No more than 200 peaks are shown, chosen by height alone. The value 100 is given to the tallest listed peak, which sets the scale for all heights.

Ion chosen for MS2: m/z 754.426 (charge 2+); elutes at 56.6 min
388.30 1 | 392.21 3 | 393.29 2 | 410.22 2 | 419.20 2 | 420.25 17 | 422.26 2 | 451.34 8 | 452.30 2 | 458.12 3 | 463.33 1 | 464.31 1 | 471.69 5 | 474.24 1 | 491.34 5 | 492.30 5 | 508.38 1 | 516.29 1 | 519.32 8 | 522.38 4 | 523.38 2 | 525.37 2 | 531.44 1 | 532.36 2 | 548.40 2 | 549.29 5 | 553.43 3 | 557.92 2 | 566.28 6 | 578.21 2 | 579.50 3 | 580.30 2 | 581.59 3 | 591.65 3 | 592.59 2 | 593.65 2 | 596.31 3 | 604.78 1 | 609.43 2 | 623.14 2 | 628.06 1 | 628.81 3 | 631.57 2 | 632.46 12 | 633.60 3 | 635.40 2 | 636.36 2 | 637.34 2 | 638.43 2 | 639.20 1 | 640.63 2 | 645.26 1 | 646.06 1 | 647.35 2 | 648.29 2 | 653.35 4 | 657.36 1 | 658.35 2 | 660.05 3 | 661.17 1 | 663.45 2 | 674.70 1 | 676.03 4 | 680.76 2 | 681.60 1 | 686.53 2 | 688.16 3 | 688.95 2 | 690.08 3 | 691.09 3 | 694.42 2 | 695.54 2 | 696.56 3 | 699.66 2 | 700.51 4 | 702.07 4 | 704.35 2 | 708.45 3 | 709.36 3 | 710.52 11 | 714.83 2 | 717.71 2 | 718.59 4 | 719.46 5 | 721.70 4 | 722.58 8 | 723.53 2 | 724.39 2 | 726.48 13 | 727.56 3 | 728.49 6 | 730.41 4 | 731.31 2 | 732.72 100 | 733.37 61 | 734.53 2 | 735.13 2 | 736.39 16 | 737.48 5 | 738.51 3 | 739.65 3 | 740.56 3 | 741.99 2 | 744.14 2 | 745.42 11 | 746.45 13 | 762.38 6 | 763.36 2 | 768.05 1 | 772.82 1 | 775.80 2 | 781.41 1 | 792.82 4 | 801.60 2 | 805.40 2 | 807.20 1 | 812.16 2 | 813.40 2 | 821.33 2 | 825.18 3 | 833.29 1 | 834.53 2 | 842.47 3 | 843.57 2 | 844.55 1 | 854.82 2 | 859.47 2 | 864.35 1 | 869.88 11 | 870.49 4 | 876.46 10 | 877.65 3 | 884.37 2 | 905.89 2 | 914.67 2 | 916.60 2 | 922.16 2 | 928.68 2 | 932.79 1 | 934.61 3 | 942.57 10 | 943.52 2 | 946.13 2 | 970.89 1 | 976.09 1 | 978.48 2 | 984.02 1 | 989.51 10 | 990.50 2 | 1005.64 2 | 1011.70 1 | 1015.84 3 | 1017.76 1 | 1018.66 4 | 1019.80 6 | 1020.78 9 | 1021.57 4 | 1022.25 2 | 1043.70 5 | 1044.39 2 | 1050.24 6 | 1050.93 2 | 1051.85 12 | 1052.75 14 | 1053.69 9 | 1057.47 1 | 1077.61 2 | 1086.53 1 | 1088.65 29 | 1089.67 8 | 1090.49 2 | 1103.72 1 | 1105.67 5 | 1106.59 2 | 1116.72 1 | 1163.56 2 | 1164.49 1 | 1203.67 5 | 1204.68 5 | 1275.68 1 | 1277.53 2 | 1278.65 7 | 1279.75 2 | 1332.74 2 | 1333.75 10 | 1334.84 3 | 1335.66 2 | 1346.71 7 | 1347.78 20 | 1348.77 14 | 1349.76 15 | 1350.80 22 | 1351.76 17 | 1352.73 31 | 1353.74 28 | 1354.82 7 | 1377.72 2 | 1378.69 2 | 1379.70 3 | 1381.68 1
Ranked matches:
#1 [TMTpro]-DVLNPVYVER - 99%
Mods: a TMTpro tag on the N-terminus | Calculated mass: 1506.8367 Da | Explained intensity: 19% | Bonds covered: 8 of 9 | From protein: Nondiscriminating glutamyl-tRNA synthetase EARS2, mitochondrial (EARS2, Q5JPH6) | Position in protein: 392-401 | Order not shown by the fragments: P5-V6
Interpreted peaks: {"392.21": "a1", "420.25": "b1", "491.34": "a2", "519.32": "b2", "549.29": "y4-NH3", "566.28": "y4", "632.46": "b3", "633.60": "b3+i", "728.49": "b4-H2O", "746.45": "b4", "762.38": "y6", "763.36": "y6+i", "876.46": "y7", "877.65": "y7+i", "942.57": "b6", "943.52": "b6+i", "989.51": "y8", "990.50": "y8+i", "1088.65": "y9", "1089.67": "y9+i", "1105.67": "b7", "1106.59": "b7+i", "1204.68": "b8", "1333.75": "b9", "1334.84": "b9+i"}

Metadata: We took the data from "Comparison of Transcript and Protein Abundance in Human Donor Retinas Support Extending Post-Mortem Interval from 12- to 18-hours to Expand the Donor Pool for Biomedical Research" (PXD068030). The origin of the sample is Homo sapiens. The sample: material: retina (macular punch inferior to fovea); mixed in multiplex: post-mortem interval 12 h and 18 h, 7 donors; fraction: high pH fraction 21% acetonitrile. The protease used was trypsin. The peptide ions were fragmented by CID; the mass spectrometer was Orbitrap Eclipse. Expect fragment mass errors of up to 0.5 m/z.